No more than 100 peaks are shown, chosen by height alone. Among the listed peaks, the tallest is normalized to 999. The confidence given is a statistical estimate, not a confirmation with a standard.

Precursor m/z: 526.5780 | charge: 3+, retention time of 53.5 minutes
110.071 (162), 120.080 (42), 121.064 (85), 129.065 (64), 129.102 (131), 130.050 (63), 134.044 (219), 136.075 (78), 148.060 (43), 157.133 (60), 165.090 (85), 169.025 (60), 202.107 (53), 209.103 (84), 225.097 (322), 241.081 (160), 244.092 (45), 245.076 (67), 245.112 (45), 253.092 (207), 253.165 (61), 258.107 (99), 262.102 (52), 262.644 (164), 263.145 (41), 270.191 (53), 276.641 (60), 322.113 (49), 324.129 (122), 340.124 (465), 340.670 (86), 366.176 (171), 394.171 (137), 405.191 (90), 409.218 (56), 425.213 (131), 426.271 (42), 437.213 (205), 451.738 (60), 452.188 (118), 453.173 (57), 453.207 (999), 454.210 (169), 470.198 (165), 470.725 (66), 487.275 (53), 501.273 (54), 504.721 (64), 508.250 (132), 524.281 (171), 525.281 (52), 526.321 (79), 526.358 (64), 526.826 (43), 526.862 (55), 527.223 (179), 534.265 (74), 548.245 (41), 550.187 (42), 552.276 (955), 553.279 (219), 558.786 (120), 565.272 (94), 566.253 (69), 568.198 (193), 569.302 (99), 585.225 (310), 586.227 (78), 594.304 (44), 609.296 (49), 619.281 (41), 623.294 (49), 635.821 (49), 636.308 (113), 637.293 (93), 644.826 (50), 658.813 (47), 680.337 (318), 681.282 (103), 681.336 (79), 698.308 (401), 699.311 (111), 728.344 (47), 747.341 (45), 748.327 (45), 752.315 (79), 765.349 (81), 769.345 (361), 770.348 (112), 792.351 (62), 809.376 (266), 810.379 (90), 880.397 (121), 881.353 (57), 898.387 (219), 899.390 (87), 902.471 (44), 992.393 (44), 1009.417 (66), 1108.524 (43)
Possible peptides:
  SHDLVQEAIDHAQD, secure
Mods: none
Elemental formula: C65H100N20O26
Calculated mass: 1576.7118 Da
Explained intensity: 71%
Bonds covered: 12 of 13
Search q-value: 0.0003
Protein: Laminin subunit alpha-4 (LAMA4, Q16363)
Neutral mass: 1576.712 Da
Fragment annotation: H immonium 110.071, y(1)+ 134.044, internal HA 209.103, b(2)+ 225.097, y(2)-H2O+ 244.092, y(2)-NH3+ 245.076, internal HD 253.092, internal QE 258.107, y(2)+ 262.102, b(5)++ 276.641, b(3)-H2O+ 322.113, internal DHA 324.129, b(3)+ 340.124, b(6)++ 340.670, internal HDL 366.176, b(7)++ 405.191, a(4)+ 425.213, internal AIDH 437.213, y(4)-H2O+ 452.188, y(4)-NH3+ 453.173, b(4)+ 453.207, b(4)+ isotope 454.210, y(4)+ 470.198, y(9)-H2O++ 504.721, a(5)+ 524.281, a(5)+ isotope 525.281, b(5)-H2O+ 534.265, b(5)+ 552.276, b(5)+ isotope 553.279, y(5)-NH3+ 568.198, y(5)+ 585.225, y(5)+ isotope 586.227, b(11)++ 623.294, b(12)++ 658.813, b(6)+ 680.337, y(6)-NH3+ 681.282, b(6)+ isotope 681.336, y(6)+ 698.308, y(6)+ isotope 699.311, y(7)-NH3+ 752.315, y(7)+ 769.345, y(7)+ isotope 770.348, b(7)-NH3+ 792.351, b(7)+ 809.376, b(7)+ isotope 810.379, y(8)-NH3+ 881.353, y(8)+ 898.387, y(8)+ isotope 899.390, y(9)-NH3+ 1009.417, b(10)+ 1108.524

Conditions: The biological source of the sample is Homo sapiens. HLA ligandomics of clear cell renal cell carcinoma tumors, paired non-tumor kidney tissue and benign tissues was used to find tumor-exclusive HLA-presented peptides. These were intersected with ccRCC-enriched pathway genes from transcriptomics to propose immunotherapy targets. Sample conditions: material: tumor tissue; clinical group: clear cell renal cell carcinoma; extract: HLA class II peptides (Tü39 and L243 immunoprecipitation). Proteolytic digestion was not part of the sample preparation. Tandem mass spectra were obtained on LTQ Orbitrap by means of HCD fragmentation.